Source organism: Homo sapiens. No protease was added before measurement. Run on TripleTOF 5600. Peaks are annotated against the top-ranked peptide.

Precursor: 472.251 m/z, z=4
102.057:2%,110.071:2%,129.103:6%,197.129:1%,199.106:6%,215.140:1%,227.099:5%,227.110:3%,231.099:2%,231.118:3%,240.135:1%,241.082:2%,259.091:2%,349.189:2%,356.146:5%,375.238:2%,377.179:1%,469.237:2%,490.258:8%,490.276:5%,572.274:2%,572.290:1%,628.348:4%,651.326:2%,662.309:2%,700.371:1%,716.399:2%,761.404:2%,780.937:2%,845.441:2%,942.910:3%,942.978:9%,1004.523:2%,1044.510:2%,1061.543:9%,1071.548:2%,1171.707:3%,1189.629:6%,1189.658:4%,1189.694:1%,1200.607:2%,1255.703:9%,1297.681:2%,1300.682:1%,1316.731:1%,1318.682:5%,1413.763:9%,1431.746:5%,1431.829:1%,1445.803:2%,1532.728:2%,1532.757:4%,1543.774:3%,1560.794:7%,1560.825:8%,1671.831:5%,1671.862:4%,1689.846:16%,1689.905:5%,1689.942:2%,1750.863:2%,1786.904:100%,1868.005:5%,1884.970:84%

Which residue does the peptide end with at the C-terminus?
D = aspartate.

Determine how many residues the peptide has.
Its length is 17 residues.

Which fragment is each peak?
[(377.18, "y3 +SRD"), (490.26, "y4 +I"), (662.31, "y6 +GD"), (1004.52, "y9 +SRV"), (1061.54, "y10 +G"), (1189.63, "y11 +K"), (1318.68, "y12 +E"), (1431.75, "y13 +L"), (1560.79, "y14 +E"), (1689.85, "y15 +E"), (1786.90, "y16 +P"), (197.13, "b2 +VP"), (1044.51, "y10-NH3"), (1300.68, "y12-H2O"), (651.33, "y12-NH3++"), (1413.76, "y13-H2O"), (1543.77, "y14-NH3"), (1671.83, "y15-H2O"), (231.10, "EE-CO internal"), (241.08, "EE-H2O internal"), (259.09, "EE internal"), (356.15, "PEE internal")]

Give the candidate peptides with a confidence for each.
  VPEELEKGSRVGDISRD	probable, 90%

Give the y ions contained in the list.
y3, y4, y6, y9, y10, y11, y12, y13, y14, y15 and y16.

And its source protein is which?
Protocadherin gamma-A12 (PCDHGA12, O60330), residues 35 to 51.

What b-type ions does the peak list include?
b2.